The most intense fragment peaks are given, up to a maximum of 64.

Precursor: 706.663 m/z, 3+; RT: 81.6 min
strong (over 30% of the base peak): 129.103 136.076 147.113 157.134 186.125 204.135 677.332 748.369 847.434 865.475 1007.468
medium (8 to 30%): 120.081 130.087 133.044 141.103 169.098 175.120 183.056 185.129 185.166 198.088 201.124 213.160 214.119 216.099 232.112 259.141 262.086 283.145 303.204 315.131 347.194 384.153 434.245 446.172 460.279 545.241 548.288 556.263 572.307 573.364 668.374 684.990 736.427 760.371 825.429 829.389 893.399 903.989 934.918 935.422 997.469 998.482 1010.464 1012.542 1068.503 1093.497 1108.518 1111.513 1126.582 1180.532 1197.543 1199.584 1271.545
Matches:
- KVTAGDMGSYTC(+57.02)VAENMVGK (prob. 0.99)
Chemical formula: C87H144N24O31S3
Backbone bonds with an ion: 12 of 19
Taxon: Homo sapiens
Residues the ladder does not order: K1-D6, M7-G8, S9-Y10
Interpreted peaks: 147.11 (y1), 204.14 (y2), 303.20 (y3), 434.25 (y4), 548.29 (y5), 677.33 (y6), 748.37 (y7), 847.43 (y8), 1007.47 (y9), 1108.52 (y10), 572.31 (b6), 760.37 (b8), 1010.46 (b10), 1111.51 (b11), 556.26 (b11²⁺), 1271.55 (b12), 129.10 (y1-H2O), 130.09 (y1-NH3), 186.13 (y2-H2O), 829.39 (b9-H2O), 1093.50 (b11-H2O), 201.12 (internal VT), 262.09 (internal TC(+57.02)), 315.13 (internal AEN), 446.17 (internal AENM), 133.04 (Imm-C(cam)), 136.08 (Imm-Y)

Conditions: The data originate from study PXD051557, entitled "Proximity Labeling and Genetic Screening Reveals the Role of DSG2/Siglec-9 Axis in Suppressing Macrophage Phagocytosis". The specimen is from Homo sapiens. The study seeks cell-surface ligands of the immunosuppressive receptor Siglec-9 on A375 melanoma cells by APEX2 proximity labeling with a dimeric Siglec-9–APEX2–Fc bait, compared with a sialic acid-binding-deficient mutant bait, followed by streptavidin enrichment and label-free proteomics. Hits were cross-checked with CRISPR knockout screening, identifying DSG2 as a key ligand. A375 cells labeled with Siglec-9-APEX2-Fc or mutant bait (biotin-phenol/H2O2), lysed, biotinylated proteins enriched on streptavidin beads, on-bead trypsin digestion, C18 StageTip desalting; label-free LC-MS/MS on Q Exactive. Experimental condition: strain: A375 melanoma cell line; material: cells; extract: streptavidin enrichment of biotinylated proteins. Protein cleavage by trypsin. Instrument: Q Exactive; fragmentation: HCD.